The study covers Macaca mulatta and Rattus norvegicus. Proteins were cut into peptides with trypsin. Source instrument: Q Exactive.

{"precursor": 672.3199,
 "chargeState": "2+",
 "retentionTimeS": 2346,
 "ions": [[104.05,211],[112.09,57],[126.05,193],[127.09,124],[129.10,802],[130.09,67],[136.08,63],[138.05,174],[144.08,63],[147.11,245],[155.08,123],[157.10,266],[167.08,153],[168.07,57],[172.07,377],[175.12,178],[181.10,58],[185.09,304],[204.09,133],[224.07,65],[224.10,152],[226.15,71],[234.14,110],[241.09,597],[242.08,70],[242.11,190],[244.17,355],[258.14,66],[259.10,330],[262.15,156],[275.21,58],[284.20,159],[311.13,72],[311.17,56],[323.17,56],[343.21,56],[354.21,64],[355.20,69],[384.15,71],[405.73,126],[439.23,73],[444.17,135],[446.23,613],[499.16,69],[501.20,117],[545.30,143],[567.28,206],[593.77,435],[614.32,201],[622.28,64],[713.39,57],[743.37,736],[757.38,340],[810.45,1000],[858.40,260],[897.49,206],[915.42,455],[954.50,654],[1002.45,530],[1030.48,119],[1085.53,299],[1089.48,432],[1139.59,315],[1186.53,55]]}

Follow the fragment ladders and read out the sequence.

Taking the precursor at m/z 672.3199 with its charge of 2+, we get a neutral mass of 1342.625 Da.

y ladder from the C-terminus, baseline water + proton = 19.018:
y1 147.11: +128.09 = K
y2 244.17: +97.06 = P
y? 614.32: +370.15 = a gap, left open
y? 713.39: +99.07 = V
y? 810.45: +97.06 = P
y? 897.49: +87.04 = S
y? 954.50: +57.01 = G
y? 1085.53: +131.03 = M
From the final y ion to the whole peptide (MH+): 258.10 = tentatively E + E

b ions, from the N-terminus, starting at a proton (1.007):
b2 172.07: +171.06 = a gap that could be G + N
b3 259.10: +87.03 = S

Together the steps give [171.06 Da]SMGSPV[370.15 Da]PK, with each open stretch written as its mass.

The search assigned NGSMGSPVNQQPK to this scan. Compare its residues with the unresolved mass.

NG weighs 171.064, for the gap of 171.06.
NQQ weighs 370.160, for the gap of 370.15.
Its calculated mass is 1342.630 Da, and the precursor gives 1342.625.

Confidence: 99%
Explained peaks:
y7: 810.45
y1-H2O: 129.10
y9: 954.50
b3-H2O: 241.09
b2: 172.07
y2: 244.17
b3: 259.10
y10: 1085.53
y1: 147.11
immonium M: 104.05
y8: 897.49
PVNQQ internal: 567.28
y5: 614.32
GSP internal: 242.11
GSP-H2O internal: 224.10
y7 2+: 405.73
PVNQ internal: 439.23
y2-H2O: 226.15
b3-NH3: 242.08
y3-NH3: 355.20
y1-NH3: 130.09
y3-H2O: 354.21
a2: 144.08
y6: 713.39
PVN internal: 311.17
Likely interfering peptide: VGPSSGDAPEPSSR, 2+, precursor 671.82. Ions: b2 157.10, y1 175.12, y2 262.15, y4 446.23, y7 743.37, y9 915.42, y10 1002.45, y11 1089.48, y12 1186.53